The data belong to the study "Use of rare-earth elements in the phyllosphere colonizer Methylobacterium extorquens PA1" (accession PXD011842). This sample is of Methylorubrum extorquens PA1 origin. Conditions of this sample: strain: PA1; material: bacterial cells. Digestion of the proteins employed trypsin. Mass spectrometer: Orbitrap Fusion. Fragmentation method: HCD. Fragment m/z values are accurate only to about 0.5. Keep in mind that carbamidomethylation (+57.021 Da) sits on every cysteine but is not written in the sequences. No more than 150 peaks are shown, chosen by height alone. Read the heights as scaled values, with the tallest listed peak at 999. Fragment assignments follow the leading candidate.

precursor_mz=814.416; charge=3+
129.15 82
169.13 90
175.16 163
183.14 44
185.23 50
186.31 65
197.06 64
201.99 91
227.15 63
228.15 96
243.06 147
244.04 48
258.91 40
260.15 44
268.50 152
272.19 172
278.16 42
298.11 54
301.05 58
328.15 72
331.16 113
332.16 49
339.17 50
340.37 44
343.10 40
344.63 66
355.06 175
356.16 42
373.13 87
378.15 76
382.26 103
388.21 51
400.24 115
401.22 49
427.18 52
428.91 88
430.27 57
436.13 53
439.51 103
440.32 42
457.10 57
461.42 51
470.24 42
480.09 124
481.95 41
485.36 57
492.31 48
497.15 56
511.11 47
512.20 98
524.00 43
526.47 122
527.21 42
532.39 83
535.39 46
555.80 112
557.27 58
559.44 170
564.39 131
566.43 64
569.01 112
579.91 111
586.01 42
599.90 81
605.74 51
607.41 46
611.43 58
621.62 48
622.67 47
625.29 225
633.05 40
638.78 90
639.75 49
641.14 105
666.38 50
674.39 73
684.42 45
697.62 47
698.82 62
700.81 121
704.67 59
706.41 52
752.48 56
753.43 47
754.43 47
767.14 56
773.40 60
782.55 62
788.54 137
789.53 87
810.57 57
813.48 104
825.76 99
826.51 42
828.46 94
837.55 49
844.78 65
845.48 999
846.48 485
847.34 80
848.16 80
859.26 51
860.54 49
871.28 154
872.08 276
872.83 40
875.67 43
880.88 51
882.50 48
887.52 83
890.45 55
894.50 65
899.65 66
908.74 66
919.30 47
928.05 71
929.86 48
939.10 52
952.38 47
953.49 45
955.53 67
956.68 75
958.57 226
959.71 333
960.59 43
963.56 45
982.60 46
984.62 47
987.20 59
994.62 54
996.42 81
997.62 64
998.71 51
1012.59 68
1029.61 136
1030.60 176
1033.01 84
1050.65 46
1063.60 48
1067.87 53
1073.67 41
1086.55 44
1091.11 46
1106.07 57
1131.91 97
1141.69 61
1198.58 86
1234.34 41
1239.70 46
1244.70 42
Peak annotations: 175.16 y1; 331.16 y3; 430.27 y4; 559.44 y5; 674.39 y6; 788.54 y7; 845.48 y8; 958.57 y9; 480.09 y9²⁺; 1029.61 y10; 272.19 b3; 400.24 b4; 564.39 b12²⁺; 1198.58 b13; 599.90 b13²⁺; 828.46 y8-NH3; 382.26 b4-H2O; 625.29 b7-H2O; 789.53 y7 13C; 846.48 y8 13C
Sequences that fit: {"GDVQGSVEAINGALTALGNDEVGVR": 0.99}
Molecular formula: C101H169N31O39; Share of listed intensity explained: 30%; Bond coverage: 13 of 24; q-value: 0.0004; Species: Methylorubrum extorquens; Order taken from the database: G1-V3, G5-G12, L14-T15, G23-V24